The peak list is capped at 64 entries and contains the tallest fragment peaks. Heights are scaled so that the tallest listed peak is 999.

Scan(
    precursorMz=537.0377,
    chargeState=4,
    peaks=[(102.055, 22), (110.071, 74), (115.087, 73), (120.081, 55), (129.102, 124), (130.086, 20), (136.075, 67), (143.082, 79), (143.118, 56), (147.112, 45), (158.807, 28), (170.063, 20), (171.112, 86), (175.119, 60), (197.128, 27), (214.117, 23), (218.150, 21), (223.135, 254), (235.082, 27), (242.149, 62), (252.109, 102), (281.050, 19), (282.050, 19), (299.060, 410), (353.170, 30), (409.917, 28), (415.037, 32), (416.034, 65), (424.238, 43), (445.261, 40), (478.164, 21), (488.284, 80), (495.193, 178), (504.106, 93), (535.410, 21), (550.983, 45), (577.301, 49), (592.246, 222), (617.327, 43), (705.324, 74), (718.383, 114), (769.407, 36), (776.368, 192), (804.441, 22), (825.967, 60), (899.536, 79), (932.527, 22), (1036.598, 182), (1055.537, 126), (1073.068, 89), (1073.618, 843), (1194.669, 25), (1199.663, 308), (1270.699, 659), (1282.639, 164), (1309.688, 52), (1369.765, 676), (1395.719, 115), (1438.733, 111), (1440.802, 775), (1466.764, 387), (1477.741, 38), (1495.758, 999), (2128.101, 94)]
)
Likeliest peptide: NHQDPLAVAYHLIIDNRR
Match confidence: firm, 99%
From protein: 5'-AMP-activated protein kinase catalytic subunit alpha-1 (PRKAA1, Q13131)
Protein's organism: Homo sapiens
Precursor neutral mass: 2144.122 Da
Residues the ladder does not order: N1-H2, Q3-D4, L12-D15, N16-R17
Assigned peaks:
110.07	imm. H
136.08	imm. Y
143.12	AV-CO internal
171.11	AV internal
175.12	y1
223.14	y3²⁺
235.08	b2-NH3
242.15	AVA internal
252.11	b2
353.17	b6²⁺
424.24	y10³⁺
445.26	y3
478.16	b4-NH3
495.19	b4
550.98	y14³⁺
592.25	b5
705.32	b6
776.37	b7
825.97	y14²⁺
899.54	y7
1036.60	y8
1073.07	parent²⁺
1199.66	y9
1270.70	y10
1369.77	y11
1440.80	y12

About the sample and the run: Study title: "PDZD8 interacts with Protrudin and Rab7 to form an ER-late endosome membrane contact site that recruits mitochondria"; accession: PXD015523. Species sampled: Homo sapiens. Sample conditions: strain: HCT116; material: cells; treatment: DSP crosslinking; extract: immunoprecipitation, on-bead tryptic digest. Cleavage enzyme: trypsin. MS/MS acquired on Q Exactive Plus. Fragment peaks have been charge-reduced to 1+ wherever their charge could be determined.